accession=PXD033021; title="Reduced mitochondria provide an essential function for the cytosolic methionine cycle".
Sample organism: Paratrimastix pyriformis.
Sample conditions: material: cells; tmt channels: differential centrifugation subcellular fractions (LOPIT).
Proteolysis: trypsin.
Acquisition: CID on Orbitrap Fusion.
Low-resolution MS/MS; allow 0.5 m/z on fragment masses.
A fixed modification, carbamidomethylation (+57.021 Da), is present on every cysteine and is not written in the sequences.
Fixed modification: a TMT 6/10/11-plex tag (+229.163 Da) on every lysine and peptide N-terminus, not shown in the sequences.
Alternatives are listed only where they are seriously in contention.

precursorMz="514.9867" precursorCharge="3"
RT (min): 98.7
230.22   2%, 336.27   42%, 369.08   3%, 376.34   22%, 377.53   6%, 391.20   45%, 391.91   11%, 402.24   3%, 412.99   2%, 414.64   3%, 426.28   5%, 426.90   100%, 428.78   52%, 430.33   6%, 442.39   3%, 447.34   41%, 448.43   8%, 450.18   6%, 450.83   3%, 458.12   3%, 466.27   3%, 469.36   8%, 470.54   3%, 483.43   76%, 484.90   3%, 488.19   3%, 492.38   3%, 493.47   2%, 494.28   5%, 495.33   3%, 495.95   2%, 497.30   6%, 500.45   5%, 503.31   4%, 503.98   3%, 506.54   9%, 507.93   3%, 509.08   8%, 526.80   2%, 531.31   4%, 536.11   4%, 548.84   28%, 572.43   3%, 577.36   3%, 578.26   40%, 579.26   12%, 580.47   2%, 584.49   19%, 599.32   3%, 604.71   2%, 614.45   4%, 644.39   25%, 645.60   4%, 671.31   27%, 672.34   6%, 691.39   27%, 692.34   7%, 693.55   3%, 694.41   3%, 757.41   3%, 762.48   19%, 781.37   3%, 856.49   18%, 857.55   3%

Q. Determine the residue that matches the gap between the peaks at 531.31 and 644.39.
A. The observed gap, 113.08, agrees with the residue mass of leucine or isoleucine (L/I), 113.08.

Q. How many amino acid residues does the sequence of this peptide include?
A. Residue count: 10.

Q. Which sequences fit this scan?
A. STIIHALMAK (99%)

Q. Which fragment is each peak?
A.
376.34  y1
377.53  y1 M+1
391.20  b5 2+
426.90  b6 2+
447.34  y2
448.43  y2 M+1
483.43  b7 2+
503.31  a3
509.08  p-H2O 3+
531.31  b3
548.84  b8 2+
578.26  y3
579.26  y3 M+1
584.49  b9 2+
644.39  b4
691.39  y4
692.34  y4 M+1
762.48  y5
781.37  b5

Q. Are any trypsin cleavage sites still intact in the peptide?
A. Zero.

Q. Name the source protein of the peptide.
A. guanylate kinase (PAPYR_2132, A0ABQ8USY2), residues 55 to 64.